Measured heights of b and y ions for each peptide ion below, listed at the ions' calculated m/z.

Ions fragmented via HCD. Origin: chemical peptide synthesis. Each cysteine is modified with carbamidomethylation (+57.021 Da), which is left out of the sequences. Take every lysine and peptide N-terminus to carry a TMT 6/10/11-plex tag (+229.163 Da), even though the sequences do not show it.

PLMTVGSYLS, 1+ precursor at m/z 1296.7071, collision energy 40
add_peak(915.52, 400) <b7>; add_peak(828.49, 1200) <b6>; add_peak(771.46, 700) <b5>; add_peak(672.40, 3301) <b4>;
add_peak(571.35, 7300) <b3>; add_peak(440.31, 10000) <b2>; add_peak(327.22, 1000) <b1>

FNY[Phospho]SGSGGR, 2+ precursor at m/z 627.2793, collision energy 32
add_peak(1079.44, 6602) <b8>; add_peak(1022.42, 2600) <b7>; add_peak(965.40, 1801) <b6>; add_peak(878.36, 4900) <b5>;
add_peak(877.32, 6001) <y8>; add_peak(821.34, 1700) <b4>; add_peak(763.28, 1200) <y7>; add_peak(734.31, 2300) <b3>;
add_peak(520.25, 1899) <y6>; add_peak(491.28, 2100) <b2>; add_peak(439.16, 1600) <y8^2+>; add_peak(433.22, 1300) <y5>;
add_peak(377.24, 5200) <b1>; add_peak(376.19, 3401) <y4>; add_peak(289.16, 3401) <y3>; add_peak(232.14, 2400) <y2>;
add_peak(175.12, 10000) <y1>

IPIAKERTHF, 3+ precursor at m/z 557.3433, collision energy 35
add_peak(1327.77, 200) <y9>; add_peak(1117.63, 100) <y7>; add_peak(689.34, 200) <y5>; add_peak(684.44, 300) <b8^2+>;
add_peak(664.39, 10000) <y9^2+>; add_peak(633.92, 200) <b7^2+>; add_peak(624.43, 100) <b4>; add_peak(615.86, 200) <y8^2+>;
add_peak(560.29, 500) <y4>; add_peak(559.32, 400) <y7^2+>; add_peak(555.87, 900) <b6^2+>; add_peak(553.39, 300) <b3>;
add_peak(491.35, 300) <b5^2+>; add_peak(404.19, 400) <y3>; add_peak(343.25, 5400) <b1>; add_peak(303.15, 700) <y2>

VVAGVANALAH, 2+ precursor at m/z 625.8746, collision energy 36
add_peak(1095.67, 800) <b10>; add_peak(1024.64, 1500) <b9>; add_peak(922.51, 100) <y10>; add_peak(911.55, 3101) <b8>;
add_peak(840.51, 2100) <b7>; add_peak(726.47, 2300) <b6>; add_peak(655.43, 3401) <b5>; add_peak(596.32, 100) <y6>;
add_peak(556.37, 2000) <b4>; add_peak(525.28, 100) <y5>; add_peak(499.34, 1100) <b3>; add_peak(428.31, 1300) <b2>;
add_peak(411.24, 300) <y4>; add_peak(340.20, 700) <y3>; add_peak(329.24, 1400) <b1>; add_peak(227.11, 4299) <y2>;
add_peak(156.08, 10000) <y1>

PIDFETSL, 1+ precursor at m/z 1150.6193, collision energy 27
add_peak(1019.52, 2800) <b7>; add_peak(932.49, 3701) <b6>; add_peak(831.45, 6099) <b5>; add_peak(702.40, 2100) <b4>;
add_peak(555.33, 10000) <b3>; add_peak(440.31, 2900) <b2>

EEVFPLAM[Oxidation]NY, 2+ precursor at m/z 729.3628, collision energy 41
add_peak(1015.57, 300) <b7>; add_peak(944.53, 1000) <b6>; add_peak(831.45, 900) <b5>; add_peak(734.39, 10000) <b4>;
add_peak(587.32, 7798) <b3>; add_peak(488.26, 6201) <b2>; add_peak(443.16, 100) <y3>; add_peak(359.21, 1100) <b1>;
add_peak(296.12, 300) <y2>; add_peak(182.08, 300) <y1>

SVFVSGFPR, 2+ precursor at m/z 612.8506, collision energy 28
add_peak(1050.58, 1184) <b8>; add_peak(953.53, 10000) <b7>; add_peak(908.50, 2368) <y8>; add_peak(809.43, 4343) <y7>;
add_peak(806.46, 4343) <b6>; add_peak(749.44, 1184) <b5>; add_peak(563.34, 2106) <b3>; add_peak(476.26, 1448) <y4>;
add_peak(416.27, 3552) <b2>; add_peak(317.20, 3816) <b1>; add_peak(272.17, 3157) <y2>; add_peak(175.12, 2632) <y1>

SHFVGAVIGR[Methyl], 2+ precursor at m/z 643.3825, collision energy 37
add_peak(1097.63, 700) <b9>; add_peak(1040.61, 300) <b8>; add_peak(969.56, 1500) <y9>; add_peak(927.52, 1200) <b7>;
add_peak(832.50, 2200) <y8>; add_peak(828.46, 3799) <b6>; add_peak(757.42, 800) <b5>; add_peak(700.40, 1000) <b4>;
add_peak(685.44, 2300) <y7>; add_peak(601.33, 2000) <b3>; add_peak(586.37, 2200) <y6>; add_peak(549.32, 200) <b9^2+>;
add_peak(529.35, 300) <y5>; add_peak(485.29, 500) <y9^2+>; add_peak(464.27, 1100) <b7^2+>; add_peak(458.31, 700) <y4>;
add_peak(454.26, 2800) <b2>; add_peak(414.73, 4099) <b6^2+>; add_peak(379.21, 3000) <b5^2+>; add_peak(359.24, 400) <y3>;
add_peak(317.20, 3501) <b1>; add_peak(246.16, 400) <y2>; add_peak(189.13, 10000) <y1>

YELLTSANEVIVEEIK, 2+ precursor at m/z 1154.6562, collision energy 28
add_peak(1673.95, 2600) <y13>; add_peak(1561.87, 3401) <b12>; add_peak(1560.87, 4299) <y12>; add_peak(1462.80, 2200) <b11>;
add_peak(1459.82, 5698) <y11>; add_peak(1372.79, 2800) <y10>; add_peak(1349.71, 4500) <b10>; add_peak(1301.75, 3301) <y9>;
add_peak(1250.65, 4199) <b9>; add_peak(1058.67, 2200) <y7>; add_peak(1007.56, 2700) <b7>; add_peak(959.60, 4800) <y6>;
add_peak(936.52, 3201) <b6>; add_peak(849.49, 5698) <b5>; add_peak(846.51, 4700) <y5>; add_peak(748.44, 8101) <b4>;
add_peak(747.45, 5098) <y4>; add_peak(635.36, 7798) <b3>; add_peak(618.40, 5098) <y3>; add_peak(522.28, 6299) <b2>;
add_peak(489.36, 3301) <y2>; add_peak(393.23, 2400) <b1>; add_peak(376.28, 10000) <y1>

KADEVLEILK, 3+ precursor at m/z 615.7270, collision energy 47
add_peak(1243.73, 500) <b7>; add_peak(1114.69, 400) <b6>; add_peak(1001.60, 700) <b5>; add_peak(943.64, 100) <y6>;
add_peak(902.53, 1600) <b4>; add_peak(844.57, 400) <y5>; add_peak(773.49, 2000) <b3>; add_peak(731.49, 1000) <y4>;
add_peak(658.47, 200) <b2>; add_peak(622.37, 1200) <b7^2+>; add_peak(602.44, 1300) <y3>; add_peak(587.43, 600) <b1>;
add_peak(557.85, 1500) <b6^2+>; add_peak(501.31, 2600) <b5^2+>; add_peak(489.36, 3101) <y2>; add_peak(451.77, 7002) <b4^2+>;
add_peak(387.25, 10000) <b3^2+>; add_peak(376.28, 3601) <y1>; add_peak(329.74, 300) <b2^2+>; add_peak(294.22, 400) <b1^2+>

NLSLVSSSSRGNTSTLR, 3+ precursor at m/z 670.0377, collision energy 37
add_peak(917.50, 900) <b16^2+>; add_peak(904.50, 300) <y8>; add_peak(860.96, 600) <b15^2+>; add_peak(843.51, 800) <b6>;
add_peak(832.95, 800) <y16^2+>; add_peak(810.43, 800) <b14^2+>; add_peak(776.41, 700) <y15^2+>; add_peak(766.92, 400) <b13^2+>;
add_peak(756.48, 2000) <b5>; add_peak(748.39, 3000) <y7>; add_peak(732.89, 300) <y14^2+>; add_peak(716.39, 500) <b12^2+>;
add_peak(691.37, 400) <y6>; add_peak(676.35, 600) <y13^2+>; add_peak(657.41, 7002) <b4>; add_peak(630.86, 300) <b10^2+>;
add_peak(626.82, 400) <y12^2+>; add_peak(583.30, 300) <y11^2+>; add_peak(577.33, 800) <y5>; add_peak(544.33, 9302) <b3>;
add_peak(539.78, 500) <y10^2+>; add_peak(496.27, 300) <y9^2+>; add_peak(476.28, 1100) <y4>; add_peak(457.30, 3899) <b2>;
add_peak(389.25, 500) <y3>; add_peak(344.21, 5298) <b1>; add_peak(288.20, 1000) <y2>; add_peak(175.12, 10000) <y1>

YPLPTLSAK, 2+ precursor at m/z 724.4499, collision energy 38
add_peak(1072.62, 200) <b8>; add_peak(1055.67, 4900) <y8>; add_peak(1001.59, 400) <b7>; add_peak(958.61, 700) <y7>;
add_peak(914.55, 400) <b6>; add_peak(845.53, 7798) <y6>; add_peak(801.47, 700) <b5>; add_peak(748.48, 1000) <y5>;
add_peak(647.43, 1899) <y4>; add_peak(603.37, 3101) <b3>; add_peak(534.34, 3301) <y3>; add_peak(490.29, 1600) <b2>;
add_peak(479.81, 200) <y7^2+>; add_peak(447.31, 1801) <y2>; add_peak(423.27, 1300) <y6^2+>; add_peak(393.23, 10000) <b1>;
add_peak(376.28, 3799) <y1>

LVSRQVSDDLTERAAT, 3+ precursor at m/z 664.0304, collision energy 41
add_peak(1305.63, 300) <y12>; add_peak(1177.57, 400) <y11>; add_peak(1078.50, 1500) <y10>; add_peak(991.47, 700) <y9>;
add_peak(876.44, 1899) <y8>; add_peak(824.42, 500) <y15^2+>; add_peak(786.93, 1300) <b12^2+>; add_peak(761.42, 3201) <y7>;
add_peak(722.40, 1000) <b11^2+>; add_peak(685.46, 1200) <b4>; add_peak(671.88, 1500) <b10^2+>; add_peak(648.33, 1300) <y6>;
add_peak(615.34, 10000) <b9^2+>; add_peak(557.82, 3201) <b8^2+>; add_peak(547.28, 700) <y5>; add_peak(529.35, 1400) <b3>;
add_peak(456.80, 300) <b6^2+>; add_peak(442.32, 3401) <b2>; add_peak(418.24, 1400) <y4>; add_peak(407.26, 700) <b5^2+>;
add_peak(343.25, 1899) <b1>; add_peak(191.10, 300) <y2>; add_peak(120.07, 900) <y1>

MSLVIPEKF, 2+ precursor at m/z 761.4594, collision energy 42
add_peak(1161.71, 300) <y8>; add_peak(999.57, 200) <b7>; add_peak(961.59, 400) <y6>; add_peak(862.52, 1600) <y5>;
add_peak(773.48, 3101) <b5>; add_peak(749.44, 9502) <y4>; add_peak(660.40, 10000) <b4>; add_peak(652.39, 700) <y3>;
add_peak(561.33, 9502) <b3>; add_peak(523.34, 2500) <y2>; add_peak(448.24, 5698) <b2>; add_peak(361.21, 3201) <b1>